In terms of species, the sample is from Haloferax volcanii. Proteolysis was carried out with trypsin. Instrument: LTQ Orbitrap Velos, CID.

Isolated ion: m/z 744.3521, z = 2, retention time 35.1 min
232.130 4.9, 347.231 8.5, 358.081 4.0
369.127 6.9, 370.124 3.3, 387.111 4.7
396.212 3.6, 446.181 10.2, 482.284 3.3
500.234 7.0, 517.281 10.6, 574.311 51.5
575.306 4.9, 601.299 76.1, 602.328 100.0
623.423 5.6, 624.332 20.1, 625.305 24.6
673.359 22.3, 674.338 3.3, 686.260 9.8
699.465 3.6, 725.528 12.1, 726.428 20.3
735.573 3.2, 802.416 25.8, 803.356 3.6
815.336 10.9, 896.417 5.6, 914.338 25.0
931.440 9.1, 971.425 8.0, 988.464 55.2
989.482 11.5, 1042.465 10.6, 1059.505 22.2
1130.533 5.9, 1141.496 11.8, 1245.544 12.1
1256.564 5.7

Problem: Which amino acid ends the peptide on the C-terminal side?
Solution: Arginine, symbol R.

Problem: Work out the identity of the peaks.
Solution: b5 500.234 | y5 517.281 | y7 673.359 | y8 802.416 | b8 815.336 | b9-H2O 896.417 | y9 931.440 | b10 971.425 | y10 988.464 | y10+i 989.482 | b11 1042.465 | y11 1059.505 | y12 1130.533 | y13 1245.544 | b13 1256.564

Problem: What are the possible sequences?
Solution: IEDAAGEEVGAVDGR - 0.99

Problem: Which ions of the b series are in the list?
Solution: b5, b8, b10, b11 and b13.